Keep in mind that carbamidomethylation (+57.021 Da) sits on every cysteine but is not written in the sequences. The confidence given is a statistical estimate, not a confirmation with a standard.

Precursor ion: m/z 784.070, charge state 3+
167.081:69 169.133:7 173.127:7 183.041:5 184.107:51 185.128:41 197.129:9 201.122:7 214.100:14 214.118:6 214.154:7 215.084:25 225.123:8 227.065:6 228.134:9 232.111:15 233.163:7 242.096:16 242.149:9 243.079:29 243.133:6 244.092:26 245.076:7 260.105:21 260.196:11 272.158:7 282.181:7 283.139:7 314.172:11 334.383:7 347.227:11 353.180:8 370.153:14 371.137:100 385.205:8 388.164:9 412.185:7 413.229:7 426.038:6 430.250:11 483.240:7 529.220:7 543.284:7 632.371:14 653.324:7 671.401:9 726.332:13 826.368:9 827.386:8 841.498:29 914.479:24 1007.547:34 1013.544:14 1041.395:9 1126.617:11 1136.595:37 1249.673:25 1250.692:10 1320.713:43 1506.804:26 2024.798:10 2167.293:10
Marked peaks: int. SI-CO (173.127) | int. AL (185.128) | int. SI (201.122) | int. QL-CO (214.154) | int. LE-H2O (225.123) | int. EN(+0.98)-H2O (227.065) | a2 (232.111) | b2-H2O (242.096) | int. QL (242.149) | b2-NH3 (243.079) | int. LE (243.133) | int. EN(+0.98) (245.076) | b2 (260.105) | y2 (260.196) | int. ALE (314.172) | y3 (347.227) | b3-H2O (370.153) | b3-NH3 (371.137) | b3 (388.164) | b4-H2O (483.240) | y5 (632.371) | b7-H2O (826.368) | y8 (1007.547) | y9 (1136.595) | y10 (1249.673) | y11 (1320.713) | y13 (1506.804)
Proposed peptide: QMQLEN(+0.98)VSVALEFLDRESIK
Estimated confidence: 75%
Could also be: QMQLENVSVALEFLDRESIK selected as M+1 (confidence 20%)
The extra dalton could be deamidation or an isotope peak.
Measured neutral mass: 2349.188 Da

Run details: The sample derives from Homo sapiens. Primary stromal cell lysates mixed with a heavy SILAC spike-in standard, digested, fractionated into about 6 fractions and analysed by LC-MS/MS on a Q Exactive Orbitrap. Sample conditions: method: SILAC spike-in standard, Q Exactive LC-MS/MS. Digestion was done with trypsin. The spectra were recorded with HCD fragmentation.